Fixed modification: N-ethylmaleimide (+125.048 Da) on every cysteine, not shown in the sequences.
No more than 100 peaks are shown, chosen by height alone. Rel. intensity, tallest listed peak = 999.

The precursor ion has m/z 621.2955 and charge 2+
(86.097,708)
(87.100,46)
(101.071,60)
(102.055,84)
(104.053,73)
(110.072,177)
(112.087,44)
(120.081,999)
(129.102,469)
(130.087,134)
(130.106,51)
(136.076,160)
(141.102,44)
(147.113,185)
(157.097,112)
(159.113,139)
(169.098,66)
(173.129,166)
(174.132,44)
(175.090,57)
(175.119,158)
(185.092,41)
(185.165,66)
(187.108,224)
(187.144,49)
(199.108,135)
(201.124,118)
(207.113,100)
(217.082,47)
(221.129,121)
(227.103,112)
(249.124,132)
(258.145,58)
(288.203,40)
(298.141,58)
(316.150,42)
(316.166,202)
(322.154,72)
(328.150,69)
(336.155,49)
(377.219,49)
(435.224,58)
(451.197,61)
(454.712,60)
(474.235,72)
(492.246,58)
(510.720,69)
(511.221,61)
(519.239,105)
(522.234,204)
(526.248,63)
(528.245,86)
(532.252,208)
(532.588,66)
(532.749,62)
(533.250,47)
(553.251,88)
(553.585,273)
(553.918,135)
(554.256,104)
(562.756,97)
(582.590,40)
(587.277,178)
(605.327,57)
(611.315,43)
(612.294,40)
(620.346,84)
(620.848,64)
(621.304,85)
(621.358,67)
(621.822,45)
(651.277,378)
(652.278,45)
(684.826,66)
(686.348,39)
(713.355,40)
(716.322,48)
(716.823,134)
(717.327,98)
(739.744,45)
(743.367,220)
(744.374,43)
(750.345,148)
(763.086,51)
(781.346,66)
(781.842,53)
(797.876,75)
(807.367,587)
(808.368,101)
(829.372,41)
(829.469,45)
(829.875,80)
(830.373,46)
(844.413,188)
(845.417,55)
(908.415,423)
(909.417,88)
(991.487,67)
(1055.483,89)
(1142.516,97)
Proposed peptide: VSFTGVEAEM(ox)R 0.99
Mods: oxidation on M10; Elemental formula: C52H84N14O19S; Calculated mass: 1240.5758 Da; Mass error: +0.5 ppm; Matched intensity: 48%; Bonds covered: 10 of 10; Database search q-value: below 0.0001; Measured neutral mass: 1240.576 Da; Order not fixed by the main ion series: none
Matched peaks: 175.119 is y1 | 322.154 is y2 | 451.197 is y3 | 522.234 is y4 | 651.277 is y5 | 750.345 is y6 | 807.367 is y7 | 908.415 is y8 | 454.712 is y8++ | 1055.483 is y9 | 528.245 is y9++ | 1142.516 is y10 | 187.108 is b2 | 435.224 is b4 | 492.246 is b5 | 587.277 is y5-CH4SO | 686.348 is y6-CH4SO | 743.367 is y7-CH4SO | 844.413 is y8-CH4SO | 991.487 is y9-CH4SO | 519.239 is y9-H2O++ | 562.756 is y10-H2O++ | 169.098 is b2-H2O | 316.166 is b3-H2O | 474.235 is b5-H2O | 159.113 is a2 | 612.294 is precursor-H2O++ | 258.145 is int(TGV) | 336.155 is int(SFT) | 102.055 is imm. E | 104.053 is imm. M | 112.087 is imm. R-NH3 | 120.081 is imm. F | 652.278 is y5 isotope | 744.374 is y7-CH4SO isotope | 808.368 is y7 isotope | 845.417 is y8-CH4SO isotope | 909.417 is y8 isotope

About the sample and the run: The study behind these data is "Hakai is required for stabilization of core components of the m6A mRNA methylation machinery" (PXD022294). Sample from Drosophila melanogaster. Conditions of this sample: strain: S2R+; material: cells; genotype: control knockdown (lacZ dsRNA). enzyme=trypsin. MS instrument: Q Exactive Plus | fragmentation: HCD.